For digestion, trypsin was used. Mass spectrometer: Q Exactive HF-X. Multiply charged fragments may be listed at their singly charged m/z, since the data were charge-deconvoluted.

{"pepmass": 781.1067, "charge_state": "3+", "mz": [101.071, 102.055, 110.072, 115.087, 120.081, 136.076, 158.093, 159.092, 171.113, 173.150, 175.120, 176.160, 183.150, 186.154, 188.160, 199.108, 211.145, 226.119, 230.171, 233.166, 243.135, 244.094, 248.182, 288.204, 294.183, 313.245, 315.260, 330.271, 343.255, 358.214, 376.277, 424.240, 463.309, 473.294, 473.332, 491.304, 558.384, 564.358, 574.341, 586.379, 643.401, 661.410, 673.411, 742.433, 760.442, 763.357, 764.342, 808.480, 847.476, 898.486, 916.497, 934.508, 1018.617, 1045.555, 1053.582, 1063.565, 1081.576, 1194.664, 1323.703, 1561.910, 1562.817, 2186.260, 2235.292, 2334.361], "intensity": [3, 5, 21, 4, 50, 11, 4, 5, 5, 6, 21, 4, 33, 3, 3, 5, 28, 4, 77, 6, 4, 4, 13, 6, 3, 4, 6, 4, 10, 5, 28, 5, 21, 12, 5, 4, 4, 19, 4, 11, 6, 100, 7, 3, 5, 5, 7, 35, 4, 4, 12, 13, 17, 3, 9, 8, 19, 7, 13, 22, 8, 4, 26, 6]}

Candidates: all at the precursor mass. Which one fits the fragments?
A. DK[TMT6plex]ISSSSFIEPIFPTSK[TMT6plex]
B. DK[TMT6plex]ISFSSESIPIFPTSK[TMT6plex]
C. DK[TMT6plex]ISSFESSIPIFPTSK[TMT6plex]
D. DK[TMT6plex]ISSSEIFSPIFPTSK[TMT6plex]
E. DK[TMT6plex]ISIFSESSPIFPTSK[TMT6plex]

A, that is, DK[TMT6plex]ISSSSFIEPIFPTSK[TMT6plex].

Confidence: confident, 99%
Annotated peaks: imm. E = 102.055, imm. F = 120.081, internal PT-CO = 171.113, internal PI-CO = 183.150, internal PT = 199.108, internal PI = 211.145, cleaved tag = 230.171, internal IE = 243.135, internal PIF = 358.214, y1 = 376.277, b6^2+ = 424.240, y2 = 463.309, b2 = 473.294, a3 = 558.384, y3 = 564.358, b3 = 586.379, y4-H2O = 643.401, y4 = 661.410, b4 = 673.411, b5-H2O = 742.433, b5 = 760.442, y5 = 808.480, b6 = 847.476, b7-H2O = 916.497, b7 = 934.508, y7 = 1018.617, a8 = 1053.582, b8-H2O = 1063.565, b8 = 1081.576, b9 = 1194.664, b10 = 1323.703